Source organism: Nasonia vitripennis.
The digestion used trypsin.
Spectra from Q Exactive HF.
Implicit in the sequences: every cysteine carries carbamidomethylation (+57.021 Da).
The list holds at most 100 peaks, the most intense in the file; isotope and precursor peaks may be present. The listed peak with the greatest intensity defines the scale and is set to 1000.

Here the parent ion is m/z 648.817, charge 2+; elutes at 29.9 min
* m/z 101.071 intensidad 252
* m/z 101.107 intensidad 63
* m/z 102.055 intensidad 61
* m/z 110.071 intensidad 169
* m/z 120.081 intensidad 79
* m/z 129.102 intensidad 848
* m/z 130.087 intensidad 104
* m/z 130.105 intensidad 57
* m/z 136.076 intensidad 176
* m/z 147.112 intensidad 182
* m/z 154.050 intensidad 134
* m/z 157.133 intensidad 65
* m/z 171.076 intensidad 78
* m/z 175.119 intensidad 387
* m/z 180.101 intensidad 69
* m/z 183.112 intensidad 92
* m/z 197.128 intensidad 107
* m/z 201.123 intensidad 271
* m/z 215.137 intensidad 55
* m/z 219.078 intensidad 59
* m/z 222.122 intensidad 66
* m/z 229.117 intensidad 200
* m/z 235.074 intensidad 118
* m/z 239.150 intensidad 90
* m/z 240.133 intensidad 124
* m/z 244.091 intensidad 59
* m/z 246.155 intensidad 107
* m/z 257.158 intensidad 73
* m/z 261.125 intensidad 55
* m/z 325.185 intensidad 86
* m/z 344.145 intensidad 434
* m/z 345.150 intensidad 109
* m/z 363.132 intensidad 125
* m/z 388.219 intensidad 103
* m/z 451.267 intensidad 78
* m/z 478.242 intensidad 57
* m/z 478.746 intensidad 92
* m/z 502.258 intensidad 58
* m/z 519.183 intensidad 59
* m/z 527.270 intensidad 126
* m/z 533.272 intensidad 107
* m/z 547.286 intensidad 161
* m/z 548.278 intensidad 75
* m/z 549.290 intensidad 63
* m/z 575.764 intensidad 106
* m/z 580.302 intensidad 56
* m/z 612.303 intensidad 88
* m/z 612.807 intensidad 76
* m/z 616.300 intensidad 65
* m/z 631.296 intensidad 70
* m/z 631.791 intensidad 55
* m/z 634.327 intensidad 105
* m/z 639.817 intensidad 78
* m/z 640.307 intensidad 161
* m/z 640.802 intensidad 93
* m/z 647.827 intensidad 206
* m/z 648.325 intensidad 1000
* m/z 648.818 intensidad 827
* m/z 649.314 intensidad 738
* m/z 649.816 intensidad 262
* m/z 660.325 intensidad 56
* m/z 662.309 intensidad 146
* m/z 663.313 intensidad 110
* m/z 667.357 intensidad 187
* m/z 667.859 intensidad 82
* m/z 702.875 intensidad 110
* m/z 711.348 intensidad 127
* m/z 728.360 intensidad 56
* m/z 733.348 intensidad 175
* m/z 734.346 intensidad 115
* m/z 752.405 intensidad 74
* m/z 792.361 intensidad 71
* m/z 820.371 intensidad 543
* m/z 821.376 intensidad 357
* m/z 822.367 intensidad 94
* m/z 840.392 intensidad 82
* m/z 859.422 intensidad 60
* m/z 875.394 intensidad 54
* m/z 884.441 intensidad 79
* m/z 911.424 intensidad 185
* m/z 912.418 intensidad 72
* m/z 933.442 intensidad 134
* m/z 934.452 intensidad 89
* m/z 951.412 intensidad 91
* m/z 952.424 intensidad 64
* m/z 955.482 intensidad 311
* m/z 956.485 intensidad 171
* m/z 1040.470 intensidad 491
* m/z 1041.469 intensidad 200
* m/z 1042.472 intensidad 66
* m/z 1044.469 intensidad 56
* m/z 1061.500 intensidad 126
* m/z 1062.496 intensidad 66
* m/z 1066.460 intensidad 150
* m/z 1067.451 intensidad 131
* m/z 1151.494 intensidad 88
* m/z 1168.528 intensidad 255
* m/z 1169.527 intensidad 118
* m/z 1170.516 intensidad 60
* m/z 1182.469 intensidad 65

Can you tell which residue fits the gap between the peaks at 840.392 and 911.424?
The spacing comes out at 71.032. That corresponds to alanine (A), residue mass 71.037.

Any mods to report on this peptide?
No reportable modification.

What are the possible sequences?
1. KQEAEMEYLR, secure

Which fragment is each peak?
mz,ion
175.12,y1 +R
451.27,y3 +YL
580.30,y4 +E
711.35,y5 +M
840.39,y6 +E
911.42,y7 +A
1040.47,y8 +E
1168.53,y9 +Q
257.16,b2 +KQ
1151.49,y9-17
575.76,y9-18(2+)
239.15,b2-18
240.13,b2-17
101.11,a1
640.31,parent-17(2+)
648.82,parent(2+)
101.07,Q immonium
102.06,E immonium
136.08,Y immonium
649.31,parent(2+) 13C
649.82,parent(2+) 13C2
1041.47,y8 13C
1042.47,y8 13C2
1169.53,y9 13C
Probable co-eluting peptide: LDDMSADTAEAR (2+), giving b2 229.12, y2 246.16, b3 344.15, y5 547.29, y6 662.31, y7 733.35, y9 951.41